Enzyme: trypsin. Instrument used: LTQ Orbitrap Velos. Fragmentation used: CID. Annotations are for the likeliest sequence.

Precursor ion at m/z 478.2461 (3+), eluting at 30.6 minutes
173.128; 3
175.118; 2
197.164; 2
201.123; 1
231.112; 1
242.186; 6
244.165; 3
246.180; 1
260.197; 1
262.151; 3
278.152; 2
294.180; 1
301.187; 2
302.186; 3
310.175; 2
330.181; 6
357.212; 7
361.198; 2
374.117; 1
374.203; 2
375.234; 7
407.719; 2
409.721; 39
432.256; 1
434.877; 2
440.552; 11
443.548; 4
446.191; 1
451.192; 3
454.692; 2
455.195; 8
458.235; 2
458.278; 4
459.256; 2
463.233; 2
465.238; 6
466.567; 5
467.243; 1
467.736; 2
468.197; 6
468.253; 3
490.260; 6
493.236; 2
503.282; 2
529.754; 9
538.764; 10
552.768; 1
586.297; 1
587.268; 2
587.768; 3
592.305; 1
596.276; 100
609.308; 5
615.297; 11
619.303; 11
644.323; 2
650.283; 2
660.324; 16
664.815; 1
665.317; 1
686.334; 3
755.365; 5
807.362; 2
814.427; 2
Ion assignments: 175.12 -> y1 +R, 262.15 -> y2 +S, 375.23 -> y3 +I, 490.26 -> y4 +D, 619.30 -> y5 +E, 374.20 -> y6^2 +K, 409.72 -> y7^2 +A, 538.76 -> y9^2 +EE, 596.28 -> y10^2 +D, 660.32 -> y11^2 +K, 440.55 -> y11^3, 242.19 -> b2 +LK, 357.21 -> b3 +D, 615.30 -> b5 +EE, 686.33 -> b6 +A, 814.43 -> b7 +K, 407.72 -> b7^2, 529.75 -> b9^2 +ED, 586.30 -> b10^2 +I, 465.24 -> y8-18^2, 587.27 -> y10-18^2, 587.77 -> y10-17^2, 463.23 -> b8-18^2, 173.13 -> internal-IS-28, 201.12 -> internal-IS, 374.12 -> internal-DEE
Proposed sequence: LKDEEAKEDISR (99%)
Theoretical neutral mass: 1431.7205 Da; Explained intensity: 73%; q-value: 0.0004; Order not shown by the fragments: none